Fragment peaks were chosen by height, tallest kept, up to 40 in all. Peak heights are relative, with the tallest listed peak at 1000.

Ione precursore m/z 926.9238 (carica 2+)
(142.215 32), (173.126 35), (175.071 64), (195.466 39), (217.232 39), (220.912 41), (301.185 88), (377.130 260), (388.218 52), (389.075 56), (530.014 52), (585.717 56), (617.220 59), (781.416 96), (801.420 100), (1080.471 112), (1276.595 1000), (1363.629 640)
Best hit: SSSDISPVSNESTSSSPGK
Match confidence: 90%
Modifications: none
Molecular formula: C73H121N21O35
Calculated mass: 1851.8334 Da
Error: -0.2 ppm
Share of listed intensity explained: 79%
Species: Homo sapiens
Residues the ladder does not order: S3-D4, P7-V8, S9-S15, P17-K19
Explained peaks:
175.071: b2
301.185: y3
377.130: b4
388.218: y4
1080.471: y11
1276.595: y13
1363.629: y14

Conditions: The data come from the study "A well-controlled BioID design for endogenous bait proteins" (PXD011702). The sample analysed here came from Homo sapiens. Experimental condition: strain: HCT116; material: cells; treatment: doxorubicin and biotin; dose: doxorubicin 1 µM; biotin 50 µM; time: 24 h; medium: McCoy's 5A with dialyzed FBS; extract: streptavidin enrichment of biotinylated proteins. Peptides were produced with trypsin as the protease. The instrument used was Q Exactive. Where isotope peaks gave a fragment's charge, it was converted to its singly charged m/z.